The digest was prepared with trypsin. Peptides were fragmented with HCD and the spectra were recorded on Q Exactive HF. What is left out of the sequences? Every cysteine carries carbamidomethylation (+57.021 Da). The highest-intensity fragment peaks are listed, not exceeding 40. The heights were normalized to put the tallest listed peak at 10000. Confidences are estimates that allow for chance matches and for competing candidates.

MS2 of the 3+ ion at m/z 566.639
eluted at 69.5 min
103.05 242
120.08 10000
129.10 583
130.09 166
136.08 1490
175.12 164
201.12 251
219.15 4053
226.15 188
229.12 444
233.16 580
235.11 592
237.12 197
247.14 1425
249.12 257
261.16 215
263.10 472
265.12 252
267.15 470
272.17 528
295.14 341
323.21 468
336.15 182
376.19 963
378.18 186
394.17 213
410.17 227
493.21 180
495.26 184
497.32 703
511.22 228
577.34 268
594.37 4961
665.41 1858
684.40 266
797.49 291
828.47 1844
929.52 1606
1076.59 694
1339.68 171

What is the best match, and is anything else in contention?
* VFLDFFTYAPPKPR 99%

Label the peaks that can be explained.
175.12  y1
272.17  y2
497.32  y4
594.37  y5
665.41  y6
828.47  y7
929.52  y8
1076.59  y9
247.14  b2
577.34  y5-NH3
219.15  a2
201.12  int(LD-CO)
226.15  int(PK)
229.12  int(LD)
233.16  int(FL-CO)
235.11  int(YA)
237.12  int(TY-CO)
249.12  int(FT)
261.16  int(FL)
263.10  int(DF)
265.12  int(TY)
267.15  int(FF-CO)
295.14  int(FF)
323.21  int(PPK)
336.15  int(TYA)
376.19  int(FLD)
410.17  int(DFF)
511.22  int(DFFT)
120.08  immonium F
136.08  immonium Y

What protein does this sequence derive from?
Pumilio homolog 3 (Pum3, Q8BKS9), residues 330 to 343 (not unique: other genes encoding it, 1).

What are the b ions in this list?
b2.

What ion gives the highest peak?
The annotation at m/z 120.08 is immonium F, which stands for the immonium ion of phenylalanine.